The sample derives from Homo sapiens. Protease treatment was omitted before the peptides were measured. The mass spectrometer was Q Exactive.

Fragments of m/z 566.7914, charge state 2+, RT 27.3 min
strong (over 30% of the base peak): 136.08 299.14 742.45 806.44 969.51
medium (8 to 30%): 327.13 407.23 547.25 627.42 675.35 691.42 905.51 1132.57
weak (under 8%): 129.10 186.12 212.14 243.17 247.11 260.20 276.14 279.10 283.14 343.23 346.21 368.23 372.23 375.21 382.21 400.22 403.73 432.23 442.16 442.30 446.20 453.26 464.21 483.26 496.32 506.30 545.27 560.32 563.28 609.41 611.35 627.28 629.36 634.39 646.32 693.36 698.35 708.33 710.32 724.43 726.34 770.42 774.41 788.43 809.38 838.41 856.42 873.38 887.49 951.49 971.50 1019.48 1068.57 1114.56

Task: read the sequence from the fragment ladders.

The precursor's neutral mass is 1131.568 Da, given m/z 566.7914 and charge 2+.

Take water plus a proton (19.018) as the start and read the y series from the C-terminus:
y2 260.20: +241.18 = possibly K + L/I (order not shown)
y3 407.23: +147.03 = M(+15.99)
y4 506.30: +99.07 = V
y5 634.39: +128.09 = K
y6 691.42: +57.03 = G
y7 806.44: +115.02 = D
y8 969.51: +163.07 = Y
The whole peptide (MH+) lies 163.07 above the last y ion, matching Y

b ions, from the N-terminus, starting at a proton (1.007):
b2 327.13: +326.12 = a mass that would fit Y + Y
b3 442.16: +115.03 = D
b5 627.28: +185.12 = possibly G + K (order not shown)
b6 726.34: +99.06 = V
b7 873.38: +147.04 = M(+15.99)
Remaining mass between the last b ion and MH+ - H2O: 241.18 = possibly K + L/I (order not shown)

These singly charged ions give only part of the sequence: YYDGKVM(ox)[gap 241.18].

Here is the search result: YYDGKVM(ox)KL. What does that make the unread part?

Gap 241.18 -> KL (241.179)
The peptide's calculated mass is 1131.563 Da.

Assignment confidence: very strong, 99%
Explained peaks:
m/z 136.08: imm(Y)
m/z 299.14: a(2)
m/z 806.44: y(7)
m/z 742.45: y(7)-CH4SO
m/z 969.51: y(8)
m/z 691.42: y(6)
m/z 905.51: y(8)-CH4SO
m/z 1132.57: precursor
m/z 407.23: y(3)
m/z 327.13: b(2)
m/z 627.42: y(6)-CH4SO
m/z 506.30: y(4)
m/z 400.22: internal DGKV
m/z 260.20: y(2)
m/z 276.14: internal M(ox)K
m/z 788.43: y(7)-H2O
m/z 442.16: b(3)
m/z 809.38: b(7)-CH4SO
m/z 634.39: y(5)
m/z 726.34: b(6)
m/z 873.38: b(7)
m/z 375.21: internal KVM(ox)
m/z 442.30: y(4)-CH4SO
m/z 247.11: internal VM(ox)
m/z 343.23: y(3)-CH4SO
m/z 951.49: y(8)-H2O
m/z 708.33: b(6)-H2O
m/z 464.21: internal YDGK
m/z 279.10: internal YD
m/z 186.12: internal GK
m/z 403.73: y(7) 2+
m/z 346.21: y(6) 2+
m/z 432.23: internal GKVM(ox)
m/z 627.28: b(5)
m/z 243.17: y(2)-NH3
m/z 698.35: a(6)